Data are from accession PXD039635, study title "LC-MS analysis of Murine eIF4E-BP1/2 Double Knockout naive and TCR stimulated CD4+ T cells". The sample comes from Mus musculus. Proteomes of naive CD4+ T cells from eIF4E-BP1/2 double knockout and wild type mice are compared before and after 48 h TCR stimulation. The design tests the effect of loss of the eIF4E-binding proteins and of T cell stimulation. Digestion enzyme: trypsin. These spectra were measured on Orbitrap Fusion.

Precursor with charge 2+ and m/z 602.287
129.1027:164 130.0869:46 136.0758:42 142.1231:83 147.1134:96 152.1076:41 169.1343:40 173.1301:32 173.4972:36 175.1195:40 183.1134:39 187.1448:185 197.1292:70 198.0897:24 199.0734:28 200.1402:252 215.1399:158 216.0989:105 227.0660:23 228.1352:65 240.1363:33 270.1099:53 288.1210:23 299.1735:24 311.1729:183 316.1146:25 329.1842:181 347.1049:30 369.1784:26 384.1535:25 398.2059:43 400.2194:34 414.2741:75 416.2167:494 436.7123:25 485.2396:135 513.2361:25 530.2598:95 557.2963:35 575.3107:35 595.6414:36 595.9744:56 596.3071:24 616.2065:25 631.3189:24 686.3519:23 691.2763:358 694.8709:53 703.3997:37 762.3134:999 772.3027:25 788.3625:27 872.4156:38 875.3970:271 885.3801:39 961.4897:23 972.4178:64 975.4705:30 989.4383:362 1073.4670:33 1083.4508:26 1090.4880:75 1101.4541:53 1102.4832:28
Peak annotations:
- 129.1027: y1-H2O
- 130.0869: y1-NH3
- 147.1134: y1
- 187.1448: a2
- 197.1292: b2-H2O
- 198.0897: internal-TN-H2O
- 200.1402: internal-NI-CO
- 215.1399: b2
- 216.0989: internal-TN
- 228.1352: internal-NI
- 270.1099: internal-PGD
- 299.1735: internal-NIA
- 311.1729: b3-H2O
- 329.1842: b3
- 347.1049: internal-AC[Carboxymethyl]N
- 384.1535: internal-NPGD
- 398.2059: y4-H2O
- 400.2194: internal-TNIA
- 416.2167: y4
- 513.2361: y5-NH3
- 530.2598: y5
- 691.2763: y6
- 762.3134: y7
- 788.3625: b7
- 875.3970: y8
- 972.4178: y9-NH3
- 989.4383: y9
- 1073.4670: y10-NH3
- 1090.4880: y10
Putative peptide: LTNIAC[Carboxymethyl]NPGDK (confident, 99%)
Modified residues: carboxymethylation on C6
Backbone bonds with an ion: 8 of 10
Order taken from the database: P8-D10